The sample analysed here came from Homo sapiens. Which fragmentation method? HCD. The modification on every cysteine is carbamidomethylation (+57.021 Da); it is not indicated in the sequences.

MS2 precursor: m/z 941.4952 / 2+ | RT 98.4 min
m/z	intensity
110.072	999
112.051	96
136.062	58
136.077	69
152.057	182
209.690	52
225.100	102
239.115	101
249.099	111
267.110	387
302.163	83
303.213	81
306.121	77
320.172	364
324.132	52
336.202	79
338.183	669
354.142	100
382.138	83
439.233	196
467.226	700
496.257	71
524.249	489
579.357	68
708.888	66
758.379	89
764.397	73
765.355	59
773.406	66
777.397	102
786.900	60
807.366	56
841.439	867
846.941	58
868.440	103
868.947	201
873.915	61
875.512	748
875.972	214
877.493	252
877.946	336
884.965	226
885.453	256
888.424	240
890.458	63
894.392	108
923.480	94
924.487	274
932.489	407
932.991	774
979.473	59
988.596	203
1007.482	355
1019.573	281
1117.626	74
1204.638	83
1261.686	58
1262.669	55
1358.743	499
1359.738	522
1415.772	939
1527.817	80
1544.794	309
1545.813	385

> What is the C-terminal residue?
It is lysine (K).

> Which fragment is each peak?
y2 +RK 303.21, y4 +LY 579.36, y8 875.51, y9 +L 988.60, y10 +E 1117.63, y12 +GS 1261.69, y13 +P 1358.74, y14 +G 1415.77, y15 +E 1544.79, y16^2 +H 841.44, y17^2 +S 884.97, b3 +LSH 338.18, b4 +E 467.23, b5 +G 524.25, b8 +PGS 765.36, b9 +E 894.39, b10 +L 1007.48, b17^2 868.44, y15-17^2 764.40, b3-18 320.17, a4 439.23, precursor-18^2 932.49, precursor-17^2 932.99, SH internal 225.10, HE-28 internal 239.12, HE-18 internal 249.10, HE internal 267.11, HEG-18 internal 306.12, HEG internal 324.13, SHE internal 354.14, immonium H 110.07, immonium Y 136.08, b17^2 iso1 868.95, y13 iso1 1359.74

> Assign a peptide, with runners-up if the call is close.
{"LSHEGPGSELPAGALYRK": "99%"}

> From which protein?
Dynactin subunit 1 (DCTN1, Q14203), residues 1134 to 1151.

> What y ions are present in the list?
y2, y4, y8, y9, y10, y12, y13, y14, y15, y16 and y17.